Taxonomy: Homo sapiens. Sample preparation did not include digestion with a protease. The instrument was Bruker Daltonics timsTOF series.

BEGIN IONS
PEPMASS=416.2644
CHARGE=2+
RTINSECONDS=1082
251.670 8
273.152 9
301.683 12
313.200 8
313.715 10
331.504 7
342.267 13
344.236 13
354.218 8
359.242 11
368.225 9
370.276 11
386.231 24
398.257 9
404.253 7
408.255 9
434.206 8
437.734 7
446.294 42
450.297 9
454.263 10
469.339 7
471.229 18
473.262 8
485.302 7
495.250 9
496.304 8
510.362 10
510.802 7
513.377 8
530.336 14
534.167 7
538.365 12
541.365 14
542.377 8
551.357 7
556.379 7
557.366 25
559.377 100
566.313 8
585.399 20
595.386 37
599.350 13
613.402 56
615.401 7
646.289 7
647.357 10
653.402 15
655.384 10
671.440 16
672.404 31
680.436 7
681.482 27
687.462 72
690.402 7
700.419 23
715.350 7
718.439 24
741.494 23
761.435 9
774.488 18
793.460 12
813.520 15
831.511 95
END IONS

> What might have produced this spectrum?
GSKLKVSL (prob. 0.99)

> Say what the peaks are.
m/z 446.294: y4
m/z 559.377: y5
m/z 687.462: y6
m/z 344.236: y6 2+
m/z 774.488: y7
m/z 273.152: b3
m/z 386.231: b4
m/z 613.402: b6
m/z 700.419: b7
m/z 541.365: y5-H2O
m/z 368.225: b4-H2O
m/z 496.304: b5-H2O
m/z 595.386: b6-H2O
m/z 585.399: a6
m/z 831.511: precursor
m/z 370.276: internal KLK
m/z 469.339: internal KLKV
m/z 542.377: y5-H2O isotope

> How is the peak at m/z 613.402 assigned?
The peak at m/z 613.402 is b6: the first 6 residues (GSKLKV), charge 1+.

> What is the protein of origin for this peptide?
RNA-binding protein EWS (EWSR1, Q01844), residues 437 to 444.

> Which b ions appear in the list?
b3, b4, b6 and b7.